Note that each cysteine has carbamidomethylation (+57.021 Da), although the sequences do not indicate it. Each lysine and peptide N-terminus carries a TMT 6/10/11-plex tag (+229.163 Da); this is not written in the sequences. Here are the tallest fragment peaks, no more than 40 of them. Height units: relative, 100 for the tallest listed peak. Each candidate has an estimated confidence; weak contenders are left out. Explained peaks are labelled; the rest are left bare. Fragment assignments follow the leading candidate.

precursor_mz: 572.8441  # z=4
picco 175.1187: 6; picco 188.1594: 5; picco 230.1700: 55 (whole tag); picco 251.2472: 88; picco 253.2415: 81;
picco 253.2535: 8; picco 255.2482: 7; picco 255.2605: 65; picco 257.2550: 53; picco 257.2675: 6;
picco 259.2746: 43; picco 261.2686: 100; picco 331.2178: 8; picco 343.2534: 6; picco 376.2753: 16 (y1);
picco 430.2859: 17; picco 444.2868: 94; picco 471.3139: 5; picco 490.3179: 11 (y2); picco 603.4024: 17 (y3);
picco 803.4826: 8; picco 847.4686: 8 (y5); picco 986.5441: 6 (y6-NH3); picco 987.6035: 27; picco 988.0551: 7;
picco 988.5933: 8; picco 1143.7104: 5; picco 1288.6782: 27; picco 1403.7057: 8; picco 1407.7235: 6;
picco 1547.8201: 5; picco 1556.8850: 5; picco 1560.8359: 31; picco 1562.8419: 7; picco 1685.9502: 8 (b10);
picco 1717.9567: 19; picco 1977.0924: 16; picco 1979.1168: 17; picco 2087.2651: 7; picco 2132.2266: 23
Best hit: KVEQTQLREDLNK
How sure: 0.90
PTMs: only the fixed ones
Elemental formula: C91[13C]12H177N24[15N]3O30
Mass error: +0.2 ppm
Share of listed intensity explained: 13%
Order not fixed by the main ion series: K1-R8, E9-D10

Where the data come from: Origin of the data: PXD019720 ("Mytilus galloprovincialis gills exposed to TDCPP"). Source species: Mytilus galloprovincialis. Sample conditions: run type: fraction series; material: gills; mixed conditions: control, solvent control (acetone) and TDCPP 10 µg/L at 7 and 28 days; extract: high pH reversed-phase peptide fraction; fraction: fraction 5. The protease here was trypsin. Instrument | LTQ Orbitrap Elite.